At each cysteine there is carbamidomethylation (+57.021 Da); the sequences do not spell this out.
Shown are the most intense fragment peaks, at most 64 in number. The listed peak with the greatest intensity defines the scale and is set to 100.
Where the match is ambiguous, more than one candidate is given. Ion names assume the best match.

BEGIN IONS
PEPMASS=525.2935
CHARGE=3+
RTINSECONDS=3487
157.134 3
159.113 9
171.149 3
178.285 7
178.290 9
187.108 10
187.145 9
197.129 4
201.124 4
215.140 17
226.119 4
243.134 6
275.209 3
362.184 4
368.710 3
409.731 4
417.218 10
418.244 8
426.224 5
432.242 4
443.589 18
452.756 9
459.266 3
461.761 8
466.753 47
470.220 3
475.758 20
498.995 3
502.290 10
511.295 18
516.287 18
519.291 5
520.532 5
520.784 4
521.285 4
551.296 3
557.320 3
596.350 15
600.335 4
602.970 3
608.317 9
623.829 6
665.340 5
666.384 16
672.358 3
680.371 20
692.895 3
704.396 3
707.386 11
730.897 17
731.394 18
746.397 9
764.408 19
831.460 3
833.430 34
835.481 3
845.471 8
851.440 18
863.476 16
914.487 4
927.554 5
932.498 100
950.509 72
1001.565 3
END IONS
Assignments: 680.37 (y13 2+), 731.39 (y14 2+ M+1), 215.14 (b2), 730.90 (y14 2+), 187.11 (y3-NH3 2+), 187.15 (a2), 845.47 (y8), 623.83 (y12 2+), 519.29 (p-H2O 3+), 197.13 (b2-H2O), 275.21 (y2), 1001.57 (y10)
Peptide candidates:
1. ITLNMGVGE(me)AIADKK [25%]
2. ITLNMGVGEAIAD(me)KK [10%]

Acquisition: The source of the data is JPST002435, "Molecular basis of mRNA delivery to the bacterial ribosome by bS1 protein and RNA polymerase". Sample organism: Escherichia coli. Sample conditions: fraction: peptide SEC fraction 9. Enzyme: trypsin. Measured on Orbitrap Fusion Lumos (HCD).